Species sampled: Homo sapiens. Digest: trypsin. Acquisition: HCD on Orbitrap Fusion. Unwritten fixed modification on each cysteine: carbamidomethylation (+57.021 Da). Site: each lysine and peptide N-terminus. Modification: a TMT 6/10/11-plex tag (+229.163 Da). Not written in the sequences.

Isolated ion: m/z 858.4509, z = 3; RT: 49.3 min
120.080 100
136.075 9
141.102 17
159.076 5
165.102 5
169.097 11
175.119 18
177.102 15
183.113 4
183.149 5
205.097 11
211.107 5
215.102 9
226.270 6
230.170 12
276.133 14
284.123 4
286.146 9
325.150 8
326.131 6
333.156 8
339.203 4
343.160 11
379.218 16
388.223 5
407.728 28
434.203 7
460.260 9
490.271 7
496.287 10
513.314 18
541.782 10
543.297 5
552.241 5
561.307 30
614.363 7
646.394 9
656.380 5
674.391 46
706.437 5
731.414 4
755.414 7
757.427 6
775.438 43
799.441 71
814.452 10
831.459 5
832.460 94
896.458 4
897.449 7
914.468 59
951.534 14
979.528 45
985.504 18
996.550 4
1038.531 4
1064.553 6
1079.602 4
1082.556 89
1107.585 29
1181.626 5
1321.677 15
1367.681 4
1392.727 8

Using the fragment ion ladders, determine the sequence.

Since the precursor at m/z 858.4509 has charge 3+, its neutral mass is 2572.331 Da.

Take water plus a proton (19.018) as the start and read the y series from the C-terminus:
y1 175.119: +156.101 = R
y(n) 513.314: +338.195 = an unresolved gap
y(n) 614.363: +101.049 = T
y(n) 799.441: +185.078 = perhaps A + N, or G + Q (order unknown)
y(n) 914.468: +115.027 = perhaps D
y(n) 985.504: +71.036 = A
y(n) 1082.556: +97.052 = P
y(n) 1181.626: +99.070 = V
y(n) 1367.681: +186.055 = perhaps A + D, or E + G (order unknown)
Interval from the last y ion to the full peptide (MH+): 1205.66 = an unresolved gap

Reading from the N-terminal end, the b series starts at a proton (1.007):
b2 460.260: +459.253 = perhaps E + T, or M + V, after taking off the terminal +229.16 (order unknown)
b3 561.307: +101.047 = T
b4 674.391: +113.084 = L/I
b5 775.438: +101.047 = T
b6 832.460: +57.022 = G
b7 979.528: +147.068 = F
b8 1107.585: +128.057 = Q
b10 1321.677: +214.092 = perhaps D + V (order unknown)
b11 1392.727: +71.050 = A

Across the two ladders, b 1107.585 to the complement of y 1367.681: 99.08 = V
Across the two ladders, b 1321.677 to the complement of y 1367.681: 115.01 = D

These steps get as far as {459.253}TLTGFQVDAVPA{115.027}{185.078}T{338.195}R, leaving the gaps open. Mass does not tell L from I, so L stands for either.

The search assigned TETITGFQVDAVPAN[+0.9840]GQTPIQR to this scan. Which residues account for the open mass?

[+229.1629]-TE weighs 459.253, for the gap of 459.253.
N[+0.9840] weighs 115.027, for the gap of 115.027.
GQ weighs 185.080, for the gap of 185.078.
PIQ weighs 338.195, for the gap of 338.195.
Calculated mass 2572.334 Da; observed 2572.331 Da.

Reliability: confident
Fragment matches: imm(F) 120.08, b6 832.46, y10 1082.56, y7 799.44, y8 914.47, b4 674.39, b7 979.53, b5 775.44, b3 561.31, b8 1107.59, y1 175.12, y4 513.31, y9 985.50, internal-PA-CO 141.10, b10 1321.68, internal-GF-CO 177.10, a7 951.53, internal-FQ 276.13, whole tag 230.17, internal-QVD 343.16, internal-PA 169.10, internal-GF 205.10, y10++ 541.78, y4-NH3 496.29, b6-H2O 814.45, internal-VD 215.10, b2 460.26, a4 646.39, b11 1392.73, internal-GFQ 333.16, y8-NH3 897.45, y5 614.36, internal-TGFQ 434.20, y10-H2O 1064.55, b5-H2O 757.43, y11 1181.63, b4-H2O 656.38, b3-H2O 543.30, internal-TG 159.08, internal-PIQ 339.20, internal-PAN[+0.9840] 284.12, y8-H2O 896.46, y13 1367.68